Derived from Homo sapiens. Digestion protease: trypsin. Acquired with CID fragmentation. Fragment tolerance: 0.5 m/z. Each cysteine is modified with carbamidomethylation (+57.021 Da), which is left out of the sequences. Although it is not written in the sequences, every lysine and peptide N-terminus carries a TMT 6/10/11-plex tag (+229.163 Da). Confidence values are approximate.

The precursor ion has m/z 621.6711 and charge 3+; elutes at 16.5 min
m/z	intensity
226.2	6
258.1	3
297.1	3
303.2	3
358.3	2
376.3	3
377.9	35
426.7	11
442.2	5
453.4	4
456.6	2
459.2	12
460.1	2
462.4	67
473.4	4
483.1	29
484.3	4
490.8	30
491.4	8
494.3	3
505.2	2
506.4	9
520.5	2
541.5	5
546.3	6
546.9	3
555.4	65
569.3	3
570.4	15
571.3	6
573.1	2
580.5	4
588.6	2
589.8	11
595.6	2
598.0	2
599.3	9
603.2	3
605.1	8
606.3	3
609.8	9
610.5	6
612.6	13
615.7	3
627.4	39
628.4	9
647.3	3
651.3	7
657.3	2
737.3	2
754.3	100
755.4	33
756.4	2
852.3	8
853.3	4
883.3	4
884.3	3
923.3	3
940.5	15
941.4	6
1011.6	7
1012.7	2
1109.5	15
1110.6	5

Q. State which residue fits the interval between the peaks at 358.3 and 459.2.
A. Gap 100.9: threonine (T), residue mass 101.0.

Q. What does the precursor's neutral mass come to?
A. 1861.991 Da, from (m/z − 1.00728) × 3.

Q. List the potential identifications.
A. GATPAPQAGEPSPGLGAR
ID confidence: 0.99
Other candidates: nothing close

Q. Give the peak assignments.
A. y8 754.3, b8 2+ or y10-NH3 2+ 462.4, b10 2+ 555.4, b5 627.4, y8 2+ 377.9, y8 iso1 755.4, b9 2+ 490.8, y6 or y12 2+ 570.4, y10 940.5, b10 1109.5, b3 459.2, b7 2+ 426.7, b5 iso1 628.4, y11 2+ 506.4, y13-H2O 2+ 609.8, a5 599.3, b7 852.3, y11 1011.6, b10-H2O 2+ 546.3, y10 iso1 941.4, b10 iso1 1110.6, y9 2+ 442.2, b7 iso1 853.3, y5 473.4, y3 303.2, b12 2+ 647.3, b2 358.3, y7 657.3, y11 iso1 1012.7, b3 iso1 460.1

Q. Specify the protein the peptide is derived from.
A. Reticulon-1 (RTN1, Q16799), residues 37 to 54.

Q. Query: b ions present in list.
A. b2, b3, b5, b7, b9, b10 and b12.

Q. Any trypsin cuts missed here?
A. None.

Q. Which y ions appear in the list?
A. y3, y5, y7, y8, y9, y10 and y11.